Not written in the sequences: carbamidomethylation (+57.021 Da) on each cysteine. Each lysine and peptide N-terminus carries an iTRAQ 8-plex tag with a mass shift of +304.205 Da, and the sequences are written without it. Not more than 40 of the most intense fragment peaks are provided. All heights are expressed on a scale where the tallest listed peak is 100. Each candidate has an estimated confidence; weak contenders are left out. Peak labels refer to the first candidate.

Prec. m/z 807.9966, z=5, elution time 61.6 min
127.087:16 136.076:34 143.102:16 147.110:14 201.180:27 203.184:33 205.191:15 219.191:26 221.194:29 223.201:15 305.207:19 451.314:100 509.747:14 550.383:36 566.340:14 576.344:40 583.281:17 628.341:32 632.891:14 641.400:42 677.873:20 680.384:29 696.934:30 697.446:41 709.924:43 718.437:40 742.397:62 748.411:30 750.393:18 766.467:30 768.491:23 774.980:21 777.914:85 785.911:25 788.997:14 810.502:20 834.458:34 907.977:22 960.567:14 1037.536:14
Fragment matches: 451.314 [y1+ +K]; 550.383 [y2+ +V]; 697.446 [y3+ +F]; 768.491 [y4+ +A]; 750.393 [b7++]; 785.911 [b8++ +A]; 136.076 [imm(Y)]
Rank 1: M[Oxidation]KEEEVEALM[Oxidation]AGQEDSNGCINYEAFVK
Estimated confidence: 0.60

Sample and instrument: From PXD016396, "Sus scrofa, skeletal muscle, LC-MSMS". Taxonomy: Sus scrofa domesticus. Sample details: run type: fraction series; strain: Duroc x Landrace x Large White crossbred; material: longissimus dorsi skeletal muscle; multiplexed diets: control (1.31% lysine), lysine deficiency (0.83% lysine), lysine rescue, pooled reference; fraction: 8. Cleavage enzyme: trypsin. Acquisition: HCD on Orbitrap Fusion.